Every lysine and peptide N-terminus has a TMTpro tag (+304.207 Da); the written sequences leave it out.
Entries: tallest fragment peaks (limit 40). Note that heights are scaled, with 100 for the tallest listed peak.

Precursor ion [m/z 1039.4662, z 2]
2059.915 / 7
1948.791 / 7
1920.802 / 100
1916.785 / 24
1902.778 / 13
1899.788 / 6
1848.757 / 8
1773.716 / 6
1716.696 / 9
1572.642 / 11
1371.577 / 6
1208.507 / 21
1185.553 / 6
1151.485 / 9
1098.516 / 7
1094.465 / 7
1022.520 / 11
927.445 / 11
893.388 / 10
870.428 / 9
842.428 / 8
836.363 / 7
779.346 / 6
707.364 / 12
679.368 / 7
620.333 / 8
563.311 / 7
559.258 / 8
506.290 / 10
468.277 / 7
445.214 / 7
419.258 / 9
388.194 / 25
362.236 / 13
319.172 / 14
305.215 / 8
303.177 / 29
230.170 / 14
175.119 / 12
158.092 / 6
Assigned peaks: 175.119: y1 | 319.172: y3 | 388.194: y4 | 445.214: y5 | 559.258: y7 | 779.346: y9 | 836.363: y10 | 893.388: y11 | 1094.465: y14 | 1151.485: y15 | 1208.507: y16 | 1371.577: y17 | 1572.642: y20 | 1716.696: y22 | 362.236: b1 | 419.258: b2 | 506.290: b3 | 563.311: b4 | 620.333: b5 | 707.364: b6 | 870.428: b7 | 927.445: b8 | 1098.516: b11 | 1185.553: b12 | 158.092: y1-NH3 | 679.368: a6 | 842.428: a7 | 305.215: whole tag
Candidate: GGSGGSYGGGGSGGGYGGGS[Dehydrated]GSR 80% or GGSGGSYGGGGSGGGYGGGSGS[Dehydrated]R 10%
Positional isomers that this scan does not fully resolve.
Neutral mass: 2076.918 Da

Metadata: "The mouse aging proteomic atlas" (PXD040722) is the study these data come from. Sampled organism(s): Mus musculus. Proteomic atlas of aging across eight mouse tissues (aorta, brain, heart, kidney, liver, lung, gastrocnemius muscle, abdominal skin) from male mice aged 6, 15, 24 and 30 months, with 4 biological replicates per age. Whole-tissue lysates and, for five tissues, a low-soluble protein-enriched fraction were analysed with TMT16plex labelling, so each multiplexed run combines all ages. The sample: strain: C57BL/6J; genotype: wild type; mixed in run: ages 6, 15, 24 and 30 months. The peptides result from digestion with trypsin. For these measurements the instrument was Orbitrap Fusion Lumos.